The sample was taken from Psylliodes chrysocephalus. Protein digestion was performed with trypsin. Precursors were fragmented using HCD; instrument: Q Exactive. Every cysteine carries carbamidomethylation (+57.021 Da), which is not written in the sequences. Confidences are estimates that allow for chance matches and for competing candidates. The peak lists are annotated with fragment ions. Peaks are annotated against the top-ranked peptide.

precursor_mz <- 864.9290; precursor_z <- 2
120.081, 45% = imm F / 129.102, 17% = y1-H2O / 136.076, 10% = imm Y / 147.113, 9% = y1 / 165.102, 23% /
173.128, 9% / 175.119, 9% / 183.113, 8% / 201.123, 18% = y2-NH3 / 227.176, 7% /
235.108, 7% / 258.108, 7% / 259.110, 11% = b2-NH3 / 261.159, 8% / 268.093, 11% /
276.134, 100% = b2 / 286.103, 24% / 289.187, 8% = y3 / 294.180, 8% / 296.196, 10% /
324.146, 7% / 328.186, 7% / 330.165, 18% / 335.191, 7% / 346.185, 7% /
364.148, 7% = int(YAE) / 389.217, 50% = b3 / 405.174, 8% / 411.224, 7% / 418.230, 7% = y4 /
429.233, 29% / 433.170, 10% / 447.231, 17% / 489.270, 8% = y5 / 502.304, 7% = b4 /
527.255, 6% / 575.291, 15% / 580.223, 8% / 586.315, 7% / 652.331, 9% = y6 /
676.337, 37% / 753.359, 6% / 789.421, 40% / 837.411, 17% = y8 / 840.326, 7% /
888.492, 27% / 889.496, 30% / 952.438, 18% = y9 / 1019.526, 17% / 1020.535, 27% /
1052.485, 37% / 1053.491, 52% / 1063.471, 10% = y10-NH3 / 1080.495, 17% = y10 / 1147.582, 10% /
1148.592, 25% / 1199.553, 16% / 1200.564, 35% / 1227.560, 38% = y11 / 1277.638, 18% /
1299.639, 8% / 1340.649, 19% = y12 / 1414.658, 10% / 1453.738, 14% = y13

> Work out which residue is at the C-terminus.
It is lysine (K).

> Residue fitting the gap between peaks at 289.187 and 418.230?
Gap of 129.043 observed, consistent with residue mass 129.043 for glutamate (E).

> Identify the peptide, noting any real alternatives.
1) FQLLFQN(deam)GQYAEAAK (99%)